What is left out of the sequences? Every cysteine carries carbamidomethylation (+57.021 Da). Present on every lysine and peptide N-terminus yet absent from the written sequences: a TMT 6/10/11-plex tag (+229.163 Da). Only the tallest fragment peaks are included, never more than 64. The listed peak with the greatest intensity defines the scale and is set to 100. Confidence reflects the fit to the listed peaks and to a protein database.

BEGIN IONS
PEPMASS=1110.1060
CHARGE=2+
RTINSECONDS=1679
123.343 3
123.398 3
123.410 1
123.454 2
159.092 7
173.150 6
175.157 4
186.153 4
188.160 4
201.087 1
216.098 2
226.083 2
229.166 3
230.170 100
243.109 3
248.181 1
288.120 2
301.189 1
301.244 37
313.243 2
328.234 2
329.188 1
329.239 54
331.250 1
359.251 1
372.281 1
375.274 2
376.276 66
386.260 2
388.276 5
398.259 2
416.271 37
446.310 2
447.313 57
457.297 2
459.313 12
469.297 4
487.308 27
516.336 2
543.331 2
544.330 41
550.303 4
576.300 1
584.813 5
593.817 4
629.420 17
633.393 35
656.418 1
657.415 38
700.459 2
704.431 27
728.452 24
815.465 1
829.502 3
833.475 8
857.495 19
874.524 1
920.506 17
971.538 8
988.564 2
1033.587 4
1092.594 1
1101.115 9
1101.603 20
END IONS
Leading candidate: VSAGLAENQSLSEAWAK
Reliability: firm
Chemical formula: C92[13C]8H161N23[15N]2O31
Theoretical neutral mass: 2218.1999 Da
Mass error: -1.1 ppm
Intensity explained: 90%
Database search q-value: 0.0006
Protein: Photosystem II CP47 reaction center protein (psbB, P56777)
Organism: Arabidopsis thaliana
Neutral mass: 2218.197 Da
Stretches of unproven order: Q9-S10
Ion assignments:
159.09,immonium W
201.09,internal AE
216.10,internal QS
230.17,cleaved tag
243.11,internal NQ
288.12,internal SEA
301.24,a1
329.24,b1
359.25,y1-NH3
376.28,y1
388.28,a2
398.26,b2-H2O
416.27,b2
447.31,y2
459.31,a3
469.30,b3-H2O
487.31,b3
516.34,a4
544.33,b4
629.42,a5
633.39,y3
657.42,b5
700.46,a6
704.43,y4
728.45,b6
815.47,y5-H2O
829.50,a7
833.48,y5
857.50,b7
920.51,y6
971.54,b8
1033.59,y7
1101.60,p-NH3^2+

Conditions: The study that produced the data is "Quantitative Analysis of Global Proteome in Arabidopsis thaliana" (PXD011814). Organism of origin: Arabidopsis thaliana. Protein digestion was performed with trypsin. MS2 spectra: HCD, acquired on Q Exactive.